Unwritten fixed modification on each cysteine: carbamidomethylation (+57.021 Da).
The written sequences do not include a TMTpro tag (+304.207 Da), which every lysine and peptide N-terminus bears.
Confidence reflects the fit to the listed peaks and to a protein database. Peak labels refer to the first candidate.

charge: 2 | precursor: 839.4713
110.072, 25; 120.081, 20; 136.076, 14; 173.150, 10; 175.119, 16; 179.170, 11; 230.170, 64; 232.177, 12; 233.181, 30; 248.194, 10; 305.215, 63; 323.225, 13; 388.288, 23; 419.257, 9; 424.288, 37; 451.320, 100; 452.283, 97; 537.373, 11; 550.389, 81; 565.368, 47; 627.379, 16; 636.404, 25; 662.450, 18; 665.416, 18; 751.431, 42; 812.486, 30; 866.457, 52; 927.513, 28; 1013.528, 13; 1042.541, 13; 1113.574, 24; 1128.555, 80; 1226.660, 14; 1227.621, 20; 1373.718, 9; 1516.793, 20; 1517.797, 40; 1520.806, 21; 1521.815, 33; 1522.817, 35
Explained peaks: [(451.320, "y1 +K"), (550.389, "y2 +V"), (665.416, "y3 +D"), (812.486, "y4 +F"), (927.513, "y5 +D"), (1042.541, "y6 +D"), (1113.574, "y7 +A"), (1226.660, "y8 +L"), (452.283, "b1 +F"), (565.368, "b2 +L"), (636.404, "b3 +A"), (751.431, "b4 +D"), (866.457, "b5 +D"), (1013.528, "b6 +F"), (1128.555, "b7 +D"), (1227.621, "b8 +V"), (424.288, "a1"), (537.373, "a2"), (120.081, "imm. F"), (305.215, "whole tag")]
Best hit: FLADDFDVK - firm
Theoretical neutral mass: 1676.9271 Da
Mass error: +0.6 ppm
Intensity explained: 66%
Cleavages seen: 8 of 8
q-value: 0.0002
Organism: Homo sapiens
Residues whose order the peaks leave open: none

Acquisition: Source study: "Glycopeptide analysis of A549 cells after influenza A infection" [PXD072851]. Conditions of this sample: organism: Homo sapiens; influenza A virus; strain: A549; material: cells; fraction: F14. Cleavage enzyme: trypsin. Fragmented using HCD.